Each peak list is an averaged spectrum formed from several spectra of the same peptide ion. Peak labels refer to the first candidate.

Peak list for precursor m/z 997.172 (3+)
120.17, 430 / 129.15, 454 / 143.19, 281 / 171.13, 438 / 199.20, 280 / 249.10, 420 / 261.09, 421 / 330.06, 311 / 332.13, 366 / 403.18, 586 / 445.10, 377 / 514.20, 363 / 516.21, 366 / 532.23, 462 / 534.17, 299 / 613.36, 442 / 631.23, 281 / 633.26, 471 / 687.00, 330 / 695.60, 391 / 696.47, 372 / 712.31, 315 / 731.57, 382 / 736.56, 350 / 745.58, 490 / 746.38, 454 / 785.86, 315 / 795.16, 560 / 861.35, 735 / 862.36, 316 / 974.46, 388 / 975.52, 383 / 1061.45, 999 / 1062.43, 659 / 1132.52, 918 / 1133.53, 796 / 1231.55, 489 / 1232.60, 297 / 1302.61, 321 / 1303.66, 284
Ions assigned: 1061.45 is y10+, 1132.52 is y11+, 1133.53 is y11+ isotope, 861.35 is y8+, 1062.43 is y10+ isotope, 403.18 is y4+, 795.16 is b15++, 745.58 is b14++, 1231.55 is y12+, 633.26 is b6+, 532.23 is y5+, 746.38 is y7+, 120.17 is imm(F), 261.09 is y2+, 249.10 is a2+, 974.46 is y9+, 445.10 is b4-H2O+, 516.21 is b5-H2O+, 332.13 is y3+, 1302.61 is y13+, 862.36 is y8+ isotope, 330.06 is b3-H2O+, 534.17 is b5+, 1232.60 is y12+ isotope, 1303.66 is y13+ isotope, 631.23 is y6+
Match: EFADAVETIKDNGVVVAVASIDDVEAANK
Reliability: 99%
Mods: none
Chemical formula: C129H209N33O48
Monoisotopic mass: 2988.4928 Da
Share of listed intensity explained: 71%

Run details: The sample comes from Zea mays. Acquired with HCD fragmentation. The fragment scans are low resolution (about ±0.5 m/z).